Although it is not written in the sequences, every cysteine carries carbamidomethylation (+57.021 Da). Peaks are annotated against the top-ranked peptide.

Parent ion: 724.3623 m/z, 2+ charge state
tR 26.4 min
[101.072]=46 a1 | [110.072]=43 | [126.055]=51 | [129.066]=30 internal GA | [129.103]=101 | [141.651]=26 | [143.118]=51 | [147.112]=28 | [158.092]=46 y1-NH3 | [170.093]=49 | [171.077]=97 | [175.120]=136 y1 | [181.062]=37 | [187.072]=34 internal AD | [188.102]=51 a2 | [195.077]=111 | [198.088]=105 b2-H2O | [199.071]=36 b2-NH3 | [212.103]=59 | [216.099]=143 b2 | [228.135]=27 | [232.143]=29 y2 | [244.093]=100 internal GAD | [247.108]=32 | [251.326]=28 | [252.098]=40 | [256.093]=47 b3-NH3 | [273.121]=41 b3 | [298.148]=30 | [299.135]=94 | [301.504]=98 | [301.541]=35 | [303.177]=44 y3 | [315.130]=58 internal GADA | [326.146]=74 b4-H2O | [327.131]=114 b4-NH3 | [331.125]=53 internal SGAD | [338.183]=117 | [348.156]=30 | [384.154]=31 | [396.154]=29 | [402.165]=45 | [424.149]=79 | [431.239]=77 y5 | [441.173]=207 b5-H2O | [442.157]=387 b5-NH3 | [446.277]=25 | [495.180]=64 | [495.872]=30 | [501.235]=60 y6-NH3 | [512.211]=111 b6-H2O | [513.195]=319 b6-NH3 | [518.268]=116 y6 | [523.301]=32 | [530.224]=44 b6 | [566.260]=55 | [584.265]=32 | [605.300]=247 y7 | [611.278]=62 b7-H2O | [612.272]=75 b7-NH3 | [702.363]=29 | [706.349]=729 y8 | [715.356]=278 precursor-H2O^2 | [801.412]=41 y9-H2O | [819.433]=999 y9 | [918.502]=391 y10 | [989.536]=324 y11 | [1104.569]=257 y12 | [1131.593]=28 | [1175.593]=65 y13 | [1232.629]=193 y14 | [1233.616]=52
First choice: QSGADAVITSSGAAGR 99%
Modified residues: none
Formula: C57H98N20O24
Matched intensity: 78%
Bond coverage: 13 of 15
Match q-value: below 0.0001
Protein: Potassium channel family protein (OGH68_18905, A0ABY6IAU8)
Residues the ladder does not order: Q1-S2, G12-A13

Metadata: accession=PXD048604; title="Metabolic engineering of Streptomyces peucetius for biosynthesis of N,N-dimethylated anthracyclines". The sample was sourced from Streptomyces peucetius subsp. caesius. Digested with trypsin. Instrument used: Q Exactive HF. Fragmentation used: HCD.